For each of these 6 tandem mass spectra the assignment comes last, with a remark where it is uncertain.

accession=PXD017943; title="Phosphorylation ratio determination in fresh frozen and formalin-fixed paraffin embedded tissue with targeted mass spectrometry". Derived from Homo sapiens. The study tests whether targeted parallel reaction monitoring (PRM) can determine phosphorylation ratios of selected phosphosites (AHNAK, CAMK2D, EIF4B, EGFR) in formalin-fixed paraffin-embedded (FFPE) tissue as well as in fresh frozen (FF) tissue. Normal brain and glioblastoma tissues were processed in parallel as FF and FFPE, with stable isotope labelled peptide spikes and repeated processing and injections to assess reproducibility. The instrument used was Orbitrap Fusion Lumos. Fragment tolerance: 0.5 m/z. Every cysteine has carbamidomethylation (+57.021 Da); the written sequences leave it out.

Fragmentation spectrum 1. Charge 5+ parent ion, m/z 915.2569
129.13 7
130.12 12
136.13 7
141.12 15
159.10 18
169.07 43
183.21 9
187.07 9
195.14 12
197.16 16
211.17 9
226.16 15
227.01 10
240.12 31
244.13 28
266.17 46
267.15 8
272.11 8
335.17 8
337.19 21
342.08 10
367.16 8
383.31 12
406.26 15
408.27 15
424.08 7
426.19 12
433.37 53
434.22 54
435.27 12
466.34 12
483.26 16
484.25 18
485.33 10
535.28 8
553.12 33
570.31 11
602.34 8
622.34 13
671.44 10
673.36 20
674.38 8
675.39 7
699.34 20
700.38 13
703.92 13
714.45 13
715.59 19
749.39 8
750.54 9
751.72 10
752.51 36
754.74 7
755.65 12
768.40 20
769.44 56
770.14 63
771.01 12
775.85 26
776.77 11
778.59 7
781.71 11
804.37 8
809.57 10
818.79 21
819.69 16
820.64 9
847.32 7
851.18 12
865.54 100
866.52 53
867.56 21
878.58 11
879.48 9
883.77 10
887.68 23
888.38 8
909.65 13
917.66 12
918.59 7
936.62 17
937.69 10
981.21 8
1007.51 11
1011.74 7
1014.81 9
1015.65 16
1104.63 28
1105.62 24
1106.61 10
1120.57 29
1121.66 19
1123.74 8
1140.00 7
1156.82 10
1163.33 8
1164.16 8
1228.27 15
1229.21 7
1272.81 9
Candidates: none found

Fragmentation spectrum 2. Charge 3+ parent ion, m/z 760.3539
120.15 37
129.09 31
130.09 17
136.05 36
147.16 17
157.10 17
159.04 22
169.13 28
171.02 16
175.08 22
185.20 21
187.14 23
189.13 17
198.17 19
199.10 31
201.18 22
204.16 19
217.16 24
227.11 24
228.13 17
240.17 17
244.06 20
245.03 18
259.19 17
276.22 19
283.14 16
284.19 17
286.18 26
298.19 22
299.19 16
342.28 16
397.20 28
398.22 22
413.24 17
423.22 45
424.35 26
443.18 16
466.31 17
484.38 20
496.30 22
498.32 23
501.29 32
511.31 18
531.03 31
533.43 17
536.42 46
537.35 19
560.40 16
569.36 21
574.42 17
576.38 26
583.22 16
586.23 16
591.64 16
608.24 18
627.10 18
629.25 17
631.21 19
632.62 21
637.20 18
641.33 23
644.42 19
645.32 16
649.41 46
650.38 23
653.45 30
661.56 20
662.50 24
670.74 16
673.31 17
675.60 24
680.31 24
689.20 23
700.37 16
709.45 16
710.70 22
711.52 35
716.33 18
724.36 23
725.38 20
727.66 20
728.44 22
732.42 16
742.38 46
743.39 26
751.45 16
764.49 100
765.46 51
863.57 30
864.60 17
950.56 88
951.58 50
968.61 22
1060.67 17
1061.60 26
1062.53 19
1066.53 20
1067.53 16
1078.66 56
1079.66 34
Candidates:
1. DTSSS[+79.9663]PTTGSTVQSVDLIFTR | toss-up, 50%
2. DTS[+79.9663]SSPTTGSTVQSVDLIFTR | long shot, 15%
3. DTSS[+79.9663]SPTTGSTVQSVDLIFTR | long shot, 15%
4. DTSSSPT[+79.9663]TGSTVQSVDLIFTR | long shot, 5%
Protein match: RWD domain-containing protein 2B (RWDD2B, P57060)
Peak annotations (best match):
120.15: F immonium
175.08: y1
189.13: a2
199.10: b2-H2O
217.16: b2
259.19: y2-NH3
276.22: y2
286.18: b3-H2O
423.22: y3
501.29: b10++
536.42: y4
537.35: y4 M+1
637.20: b6-H2O
649.41: y5
650.38: y5 M+1
764.49: y6
765.46: y6 M+1
863.57: y7
864.60: y7 M+1
950.56: y8
951.58: y8 M+1
1060.67: y9-H2O
1061.60: y9-NH3
1062.53: y9-NH3 M+1
1078.66: y9
1079.66: y9 M+1

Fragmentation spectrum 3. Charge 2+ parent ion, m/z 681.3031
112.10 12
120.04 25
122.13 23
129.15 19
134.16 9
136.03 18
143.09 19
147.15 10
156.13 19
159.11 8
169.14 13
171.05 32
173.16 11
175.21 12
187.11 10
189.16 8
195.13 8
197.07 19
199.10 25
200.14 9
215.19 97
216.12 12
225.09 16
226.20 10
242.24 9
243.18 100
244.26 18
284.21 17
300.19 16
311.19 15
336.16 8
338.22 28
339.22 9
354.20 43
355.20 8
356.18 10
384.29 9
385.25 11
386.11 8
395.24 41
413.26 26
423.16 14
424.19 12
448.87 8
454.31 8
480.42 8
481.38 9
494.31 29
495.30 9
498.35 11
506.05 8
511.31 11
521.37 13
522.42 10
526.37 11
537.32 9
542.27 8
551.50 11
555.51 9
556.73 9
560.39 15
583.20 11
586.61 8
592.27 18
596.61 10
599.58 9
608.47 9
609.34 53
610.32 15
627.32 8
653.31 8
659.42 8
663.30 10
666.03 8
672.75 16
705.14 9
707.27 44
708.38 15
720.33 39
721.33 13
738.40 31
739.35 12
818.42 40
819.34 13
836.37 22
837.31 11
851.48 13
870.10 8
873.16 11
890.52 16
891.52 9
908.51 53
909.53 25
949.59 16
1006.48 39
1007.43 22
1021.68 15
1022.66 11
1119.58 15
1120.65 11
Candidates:
1. ELLGLEDAS[+79.9663]PTH | very likely, 95%
PTMs: phosphorylation on S9 | Theoretical neutral mass: 1360.5912 Da | Protein match: PiggyBac transposable element-derived protein 5 (PGBD5, Q8N414)
Peak annotations:
156.13: y1
215.19: a2
225.09: b2-H2O
243.18: b2
336.16: y3-H2O
338.22: b3-H2O
354.20: y3
355.20: y3 M+1
356.18: b3
385.25: a4
395.24: b4-H2O
413.26: b4
423.16: y4-H3PO4
494.31: y5-H3PO4
495.30: y5-H3PO4 M+1
498.35: a5
526.37: b5
560.39: y10++
592.27: y5
609.34: y6-H3PO4
610.32: y6-H3PO4 M+1
707.27: y6
708.38: y6 M+1
738.40: y7-H3PO4
739.35: y7-H3PO4 M+1
836.37: y7
837.31: y7 M+1
851.48: y8-H3PO4
908.51: y9-H3PO4
909.53: y9-H3PO4 M+1
1006.48: y9
1007.43: y9 M+1
1119.58: y10
1120.65: y10 M+1

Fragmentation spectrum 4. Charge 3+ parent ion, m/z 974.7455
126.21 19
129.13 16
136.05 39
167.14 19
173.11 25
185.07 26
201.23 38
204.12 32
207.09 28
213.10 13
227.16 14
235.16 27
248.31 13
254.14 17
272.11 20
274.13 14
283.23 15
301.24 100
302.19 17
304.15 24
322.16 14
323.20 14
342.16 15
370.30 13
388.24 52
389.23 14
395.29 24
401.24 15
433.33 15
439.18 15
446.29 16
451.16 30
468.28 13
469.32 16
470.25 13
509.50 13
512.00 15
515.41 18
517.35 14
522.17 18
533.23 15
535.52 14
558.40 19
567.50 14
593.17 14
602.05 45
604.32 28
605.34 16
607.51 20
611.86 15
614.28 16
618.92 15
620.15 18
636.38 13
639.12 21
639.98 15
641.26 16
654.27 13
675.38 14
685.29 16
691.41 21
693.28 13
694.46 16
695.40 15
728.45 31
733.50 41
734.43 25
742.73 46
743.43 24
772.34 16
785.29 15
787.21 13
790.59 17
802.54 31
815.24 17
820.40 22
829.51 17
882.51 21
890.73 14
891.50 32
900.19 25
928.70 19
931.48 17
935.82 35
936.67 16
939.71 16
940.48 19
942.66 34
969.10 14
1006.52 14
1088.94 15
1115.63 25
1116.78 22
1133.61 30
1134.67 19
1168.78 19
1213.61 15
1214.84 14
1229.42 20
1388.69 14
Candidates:
1. AYSYFASSS[+79.9663]PPLSPSSPSES[+79.9663]PTFSPGK | toss-up, 45%
2. AYSYFASSS[+79.9663]PPLSPSS[+79.9663]PSESPTFSPGK | long shot, 15%
3. AYSYFAS[+79.9663]SSPPLSPSSPSES[+79.9663]PTFSPGK | long shot, 5%
4. AYSYFASS[+79.9663]SPPLSPSSPSES[+79.9663]PTFSPGK | long shot, 5%
Peak annotations (best match):
129.13: y1-H2O
136.05: Y immonium
204.12: y2
235.16: b2
283.23: y3-H2O
301.24: y3
304.15: b3-H2O
322.16: b3
388.24: y4
389.23: y4 M+1
515.41: y9++
517.35: y5-H2O
602.05: y12-H3PO4++
604.32: a5
614.28: b5-H2O
636.38: y6
675.38: a6
685.29: b6-H2O or y13-H2O++
694.46: y13++
733.50: y7
734.43: y7 M+1
742.73: y14++
772.34: b7-H2O
891.50: y17++
931.48: y9-H3PO4
969.10: p-H2O+++
1115.63: y11-H3PO4
1116.78: y11-H3PO4 M+1
1213.61: y11
1388.69: b26++

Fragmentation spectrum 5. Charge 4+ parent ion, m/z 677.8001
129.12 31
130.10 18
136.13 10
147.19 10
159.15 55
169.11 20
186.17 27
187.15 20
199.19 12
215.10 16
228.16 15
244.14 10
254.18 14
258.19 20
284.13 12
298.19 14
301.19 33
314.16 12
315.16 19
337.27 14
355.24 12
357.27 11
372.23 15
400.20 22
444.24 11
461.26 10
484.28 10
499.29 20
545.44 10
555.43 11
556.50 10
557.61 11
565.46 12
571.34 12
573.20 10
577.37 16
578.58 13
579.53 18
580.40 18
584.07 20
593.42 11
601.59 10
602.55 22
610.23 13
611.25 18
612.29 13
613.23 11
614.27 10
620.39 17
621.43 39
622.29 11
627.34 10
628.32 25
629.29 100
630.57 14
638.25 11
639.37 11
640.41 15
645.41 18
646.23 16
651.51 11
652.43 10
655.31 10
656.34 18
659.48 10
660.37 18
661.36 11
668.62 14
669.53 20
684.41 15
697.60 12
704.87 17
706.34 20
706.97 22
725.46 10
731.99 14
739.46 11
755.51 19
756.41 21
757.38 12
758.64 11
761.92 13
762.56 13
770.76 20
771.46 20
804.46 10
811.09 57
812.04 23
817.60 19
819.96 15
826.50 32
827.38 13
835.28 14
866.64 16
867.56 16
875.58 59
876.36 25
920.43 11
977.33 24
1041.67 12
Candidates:
1. GQDVVQEWQETS[+79.9663]PTREEPAGEQK | likely, 80%
2. GQDVVQEWQETSPT[+79.9663]REEPAGEQK | long shot, 10%
Protein match: Microtubule-associated protein 1A (MAP1A, P78559)
Peak annotations (best match):
129.12: y1-H2O
147.19: y1
159.15: W immonium
169.11: b2-NH3
186.17: b2
258.19: y2-NH3
284.13: b3-NH3
301.19: b3
400.20: b4
444.24: y4-NH3 or y8++
461.26: y4
499.29: b5
621.43: y11++
627.34: b6
629.29: y6
704.87: y12++
755.51: y13++
756.41: b7
757.38: b7 M+1
811.09: y14-H2O++
819.96: y14++
1041.67: y17++

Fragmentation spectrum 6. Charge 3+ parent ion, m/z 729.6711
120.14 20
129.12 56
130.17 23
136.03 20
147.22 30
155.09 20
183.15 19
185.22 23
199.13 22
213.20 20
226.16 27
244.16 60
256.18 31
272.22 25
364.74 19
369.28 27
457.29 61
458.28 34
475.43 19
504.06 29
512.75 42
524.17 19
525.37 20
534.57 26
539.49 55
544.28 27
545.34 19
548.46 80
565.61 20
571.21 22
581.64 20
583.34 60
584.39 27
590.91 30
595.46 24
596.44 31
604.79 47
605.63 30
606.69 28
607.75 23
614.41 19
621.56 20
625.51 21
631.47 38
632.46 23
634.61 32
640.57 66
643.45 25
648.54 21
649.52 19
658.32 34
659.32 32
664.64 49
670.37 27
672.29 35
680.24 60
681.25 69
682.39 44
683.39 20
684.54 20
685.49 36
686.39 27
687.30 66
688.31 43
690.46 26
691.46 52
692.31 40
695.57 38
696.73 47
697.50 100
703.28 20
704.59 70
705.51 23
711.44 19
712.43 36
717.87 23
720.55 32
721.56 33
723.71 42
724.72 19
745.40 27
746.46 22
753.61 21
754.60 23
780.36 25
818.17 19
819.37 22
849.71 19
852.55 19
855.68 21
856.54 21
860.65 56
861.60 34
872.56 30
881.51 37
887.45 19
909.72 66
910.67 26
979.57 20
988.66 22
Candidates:
1. ESLFHSEHGALAQVGS[+79.9663]PGAGR | very likely, 90%
PTMs: phosphorylation on S16 | Theoretical neutral mass: 2185.9906 Da | Protein match: C2 calcium-dependent domain-containing protein 4C (C2CD4C, Q8TF44)
Peak annotations:
120.14: F immonium
199.13: b2-H2O
457.29: y5
512.75: b9++
548.46: b10++
583.34: y7-H3PO4
584.39: y7-H3PO4 M+1
604.79: b11++
614.41: b5
640.57: b12++
681.25: y7
697.50: p-H3PO4+++
704.59: b13++
723.71: p-H2O+++
780.36: y8
979.57: y10